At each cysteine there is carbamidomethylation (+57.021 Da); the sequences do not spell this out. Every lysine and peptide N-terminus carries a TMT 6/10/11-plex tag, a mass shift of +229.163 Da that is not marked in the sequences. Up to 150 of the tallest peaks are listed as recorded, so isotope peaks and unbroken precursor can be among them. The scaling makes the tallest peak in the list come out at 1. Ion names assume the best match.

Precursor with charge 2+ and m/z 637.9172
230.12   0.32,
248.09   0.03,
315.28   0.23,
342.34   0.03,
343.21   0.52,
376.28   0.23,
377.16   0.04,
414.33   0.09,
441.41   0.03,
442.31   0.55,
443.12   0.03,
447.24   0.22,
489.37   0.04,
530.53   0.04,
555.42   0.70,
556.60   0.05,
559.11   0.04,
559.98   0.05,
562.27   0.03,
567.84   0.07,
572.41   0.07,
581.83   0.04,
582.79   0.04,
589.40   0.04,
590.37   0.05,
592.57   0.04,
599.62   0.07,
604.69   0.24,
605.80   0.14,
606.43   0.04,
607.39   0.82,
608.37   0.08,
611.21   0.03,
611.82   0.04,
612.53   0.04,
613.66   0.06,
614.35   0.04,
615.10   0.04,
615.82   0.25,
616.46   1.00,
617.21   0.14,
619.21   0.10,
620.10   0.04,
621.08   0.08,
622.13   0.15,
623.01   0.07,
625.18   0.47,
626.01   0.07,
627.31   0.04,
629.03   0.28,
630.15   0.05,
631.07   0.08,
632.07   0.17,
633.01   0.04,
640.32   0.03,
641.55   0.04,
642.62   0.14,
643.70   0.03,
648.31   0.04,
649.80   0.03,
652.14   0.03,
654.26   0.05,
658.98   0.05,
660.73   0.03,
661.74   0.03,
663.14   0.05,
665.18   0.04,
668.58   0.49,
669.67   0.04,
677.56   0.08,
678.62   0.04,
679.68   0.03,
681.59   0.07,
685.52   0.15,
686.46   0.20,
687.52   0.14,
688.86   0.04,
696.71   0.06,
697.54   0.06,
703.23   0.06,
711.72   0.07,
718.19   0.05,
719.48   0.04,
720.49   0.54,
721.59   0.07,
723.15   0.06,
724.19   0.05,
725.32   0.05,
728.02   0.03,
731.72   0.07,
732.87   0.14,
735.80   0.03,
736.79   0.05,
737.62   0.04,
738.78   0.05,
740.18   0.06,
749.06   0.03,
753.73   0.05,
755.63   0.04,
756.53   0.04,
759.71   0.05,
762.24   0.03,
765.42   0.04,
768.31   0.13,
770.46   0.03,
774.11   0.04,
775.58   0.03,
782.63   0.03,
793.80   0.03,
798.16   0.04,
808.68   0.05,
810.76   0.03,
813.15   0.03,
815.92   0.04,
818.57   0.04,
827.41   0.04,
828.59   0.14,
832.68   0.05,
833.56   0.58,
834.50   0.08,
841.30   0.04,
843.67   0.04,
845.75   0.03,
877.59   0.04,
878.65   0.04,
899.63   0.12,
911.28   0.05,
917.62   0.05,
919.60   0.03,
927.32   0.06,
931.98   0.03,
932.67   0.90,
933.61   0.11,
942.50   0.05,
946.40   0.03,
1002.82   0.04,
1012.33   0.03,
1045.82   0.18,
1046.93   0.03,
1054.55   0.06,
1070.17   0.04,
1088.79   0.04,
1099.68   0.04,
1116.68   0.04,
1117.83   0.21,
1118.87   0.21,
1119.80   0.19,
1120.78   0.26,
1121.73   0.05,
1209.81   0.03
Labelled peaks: 376.28 (y1 +K), 447.24 (y2 +A), 607.39 (y3 +C), 720.49 (y4 +I), 833.56 (y5 +L), 932.67 (y6 +V), 343.21 (b1 +I), 442.31 (b2 +V), 555.42 (b3 +L), 668.58 (b4 +I), 828.59 (b5 +C), 899.63 (b6 +A), 589.40 (y3-H2O), 590.37 (y3-NH3), 315.28 (a1), 414.33 (a2), 629.03 (prec-H2O++), 377.16 (y1 isotope), 443.12 (b2 isotope), 556.60 (b3 isotope), 608.37 (y3 isotope), 669.67 (b4 isotope), 721.59 (y4 isotope), 834.50 (y5 isotope), 933.61 (y6 isotope)
Ranking: {"IVLICAK": "99%"}
Chemical formula: C53[13C]8H109N11[15N]2O13S
Mass error: +0.1 ppm
Stretches of unproven order: none

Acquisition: The sample under study is from Homo sapiens. The proteins were cleaved with trypsin. The peptide ions were fragmented by CID; the mass spectrometer was Orbitrap Fusion. Expect fragment mass errors of up to 0.5 m/z.